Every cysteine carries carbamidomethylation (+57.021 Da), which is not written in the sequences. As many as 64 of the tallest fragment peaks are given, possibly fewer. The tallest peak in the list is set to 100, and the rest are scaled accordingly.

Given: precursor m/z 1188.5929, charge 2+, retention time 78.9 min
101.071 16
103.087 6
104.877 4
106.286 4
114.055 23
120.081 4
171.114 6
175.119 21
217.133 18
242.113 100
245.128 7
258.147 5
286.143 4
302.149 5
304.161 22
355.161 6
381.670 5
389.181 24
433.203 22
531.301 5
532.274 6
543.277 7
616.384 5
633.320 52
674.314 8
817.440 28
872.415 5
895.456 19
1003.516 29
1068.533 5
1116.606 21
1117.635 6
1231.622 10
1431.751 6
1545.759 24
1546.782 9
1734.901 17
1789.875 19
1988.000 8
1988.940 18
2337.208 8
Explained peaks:
- y1 +R, 175.12
- y2 +E, 304.16
- y3 +E, 433.20
- y4 +V, 532.27
- y5 +T, 633.32
- y7 +AI, 817.44
- y8 +W, 1003.52
- y9 +I, 1116.61
- y10 +D, 1231.62
- y12 +SL, 1431.75
- y16^2+, 895.46
- y18 +PT, 1988.00
- b1 +(ac)-A, 114.06
- b2 +Q, 242.11
- b3 +F, 389.18
- internal FP-28, 217.13
- internal FP, 245.13
- internal GSL, 258.15
- internal PFG, 302.15
- Q immonium, 101.07
- F immonium, 120.08
Peptide: (ac)-AQFPTPFGGSLDIWAITVEER (99%)
Molecular formula: C110H162N26O33
Theoretical neutral mass: 2375.1798 Da
Precursor mass error: -3.6 ppm
Matched intensity: 72%
Cleavages seen: 14 of 20
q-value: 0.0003
Protein's organism: Homo sapiens
Precursor neutral mass: 2375.171 Da
Residues whose order the peaks leave open: P4-T5, P6-G9, S10-L11, A15-I16

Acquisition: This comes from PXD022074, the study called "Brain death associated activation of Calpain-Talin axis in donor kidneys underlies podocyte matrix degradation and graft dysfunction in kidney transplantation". The sample is from Homo sapiens. Sample details: run type: fraction series; material: kidney cortex biopsy, pooled; fraction: gel slice 06. Digested with trypsin. Acquired on Q Exactive HF.